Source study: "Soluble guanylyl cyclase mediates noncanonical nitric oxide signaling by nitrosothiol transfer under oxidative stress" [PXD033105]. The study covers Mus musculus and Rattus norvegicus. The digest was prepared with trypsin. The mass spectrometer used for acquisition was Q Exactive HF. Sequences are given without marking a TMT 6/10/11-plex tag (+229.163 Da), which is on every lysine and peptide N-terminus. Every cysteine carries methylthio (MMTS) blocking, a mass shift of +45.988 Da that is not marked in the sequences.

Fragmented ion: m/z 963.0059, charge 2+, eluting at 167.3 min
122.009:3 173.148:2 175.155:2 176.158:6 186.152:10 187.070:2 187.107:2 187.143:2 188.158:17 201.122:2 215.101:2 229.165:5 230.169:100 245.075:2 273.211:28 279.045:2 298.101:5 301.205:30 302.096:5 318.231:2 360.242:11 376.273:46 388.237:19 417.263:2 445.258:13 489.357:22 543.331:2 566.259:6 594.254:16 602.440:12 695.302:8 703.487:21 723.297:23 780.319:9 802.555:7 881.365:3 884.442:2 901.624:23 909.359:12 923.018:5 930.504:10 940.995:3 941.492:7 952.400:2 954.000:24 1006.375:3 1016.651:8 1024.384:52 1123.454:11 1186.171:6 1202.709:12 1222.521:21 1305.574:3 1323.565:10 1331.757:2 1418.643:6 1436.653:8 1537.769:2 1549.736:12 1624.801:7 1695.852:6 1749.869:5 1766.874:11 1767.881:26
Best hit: ASGCEGEDVVTLLK, 99%
Mods: only the fixed ones | Elemental formula: C76[13C]8H143N17[15N]2O27S2 | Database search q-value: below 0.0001 | Observed mass: 1923.997 Da
Matched peaks:
int(EG)	187.07
int(DV-CO)	187.11
int(VT)	201.12
int(DV)	215.10
tag ion	230.17
int(ED)	245.08
a1	273.21
int(CE)	279.05
b1	301.21
int(GED)	302.10
a2	360.24
y1	376.27
b2	388.24
a3	417.26
b3	445.26
y2	489.36
a4	566.26
b4	594.25
y3	602.44
a5	695.30
y4	703.49
b5	723.30
b6	780.32
y5	802.56
a7	881.37
y6	901.62
b7	909.36
precursor-H2O++	954.00
b8-H2O	1006.38
y7	1016.65
b8	1024.38
b9	1123.45
y9	1202.71
b10	1222.52
b11	1323.57
y10	1331.76
b12-H2O	1418.64
b12	1436.65
y12	1537.77
b13	1549.74
y13	1624.80